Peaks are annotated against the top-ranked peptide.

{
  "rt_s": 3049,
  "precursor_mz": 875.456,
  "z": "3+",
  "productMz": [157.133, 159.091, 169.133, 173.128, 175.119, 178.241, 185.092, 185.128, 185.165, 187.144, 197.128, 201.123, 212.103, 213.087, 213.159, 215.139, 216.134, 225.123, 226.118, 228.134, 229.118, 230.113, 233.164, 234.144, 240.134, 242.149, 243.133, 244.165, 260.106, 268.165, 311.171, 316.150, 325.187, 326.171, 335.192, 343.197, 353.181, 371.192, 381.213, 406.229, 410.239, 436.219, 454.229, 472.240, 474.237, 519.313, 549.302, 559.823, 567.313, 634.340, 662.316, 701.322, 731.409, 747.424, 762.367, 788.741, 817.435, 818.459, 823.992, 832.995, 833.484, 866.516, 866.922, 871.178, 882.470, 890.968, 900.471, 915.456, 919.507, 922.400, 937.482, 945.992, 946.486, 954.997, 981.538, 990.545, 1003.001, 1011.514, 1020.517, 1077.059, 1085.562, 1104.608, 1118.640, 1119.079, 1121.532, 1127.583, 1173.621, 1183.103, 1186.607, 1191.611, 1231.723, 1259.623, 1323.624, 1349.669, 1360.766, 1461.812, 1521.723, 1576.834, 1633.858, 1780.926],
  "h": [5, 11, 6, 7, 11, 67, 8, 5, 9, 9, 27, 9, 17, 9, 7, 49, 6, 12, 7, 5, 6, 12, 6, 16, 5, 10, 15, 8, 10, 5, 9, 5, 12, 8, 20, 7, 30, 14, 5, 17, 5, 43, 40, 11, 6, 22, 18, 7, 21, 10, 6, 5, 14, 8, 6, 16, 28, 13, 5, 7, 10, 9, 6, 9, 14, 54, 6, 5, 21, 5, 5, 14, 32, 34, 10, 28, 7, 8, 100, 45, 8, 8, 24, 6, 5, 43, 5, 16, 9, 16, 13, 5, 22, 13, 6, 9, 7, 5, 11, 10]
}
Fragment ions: 1020.517: y19^2+, 890.968: y17^2+, 215.139: a2, 1077.059: y20^2+, 1127.583: y21^2+, 454.229: b4-H2O, 954.997: y18^2+, 946.486: y18-NH3^2+, 353.181: b3-H2O, 990.545: y10, 817.435: y16^2+, 1118.640: y11, 519.313: y5, 919.507: y9, 567.313: b5-H2O, 335.192: y3, 212.103: int QT-H2O, 406.229: y4, 234.144: y2, 1191.611: y22^2+, 1183.103: y22-NH3^2+, 243.133: b2, 371.192: b3, 731.409: y14^2+, 945.992: y18-H2O^2+, 1231.723: y12, 818.459: y8, 225.123: b2-H2O, 230.113: int QT, 472.240: b4, 1633.858: y16, 1780.926: y17, 634.340: y6, 260.106: int MQ, 242.149: int IQ, 1461.812: y14, 201.123: int ID-CO, 1011.514: y19-H2O^2+, 747.424: y7, 343.197: a3, 559.823: y11^2+, 1119.079: y21-NH3^2+, 474.237: int QTLM, 229.118: int ID, 1360.766: y13, 216.134: y2-H2O, 157.133: int AI-CO, 185.128: int AI, 1576.834: y15
Top hit: EIQTLMQFGDTEIKATAIDIATSK
Confidence: confident, 99%
Could also be: nothing close
Explained intensity: 64% | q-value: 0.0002 | Protein: Heat shock 70 kDa protein 12A (HSPA12A, O43301) | Organism: Homo sapiens | Observed mass: 2623.346 Da
Probably co-isolated: LVEGILHAPDAGWGNLVYVVNYPK (3+, m/z 875.47): 213.159: b2, 244.165: y2, 833.484: b8, 882.470: y7, 981.538: y8, 1173.621: b12

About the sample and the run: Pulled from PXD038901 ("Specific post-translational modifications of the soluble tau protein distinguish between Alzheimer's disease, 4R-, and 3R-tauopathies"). Organism: Homo sapiens. The protease used was trypsin. The measurements used Orbitrap Fusion Lumos as the mass spectrometer and HCD for fragmentation.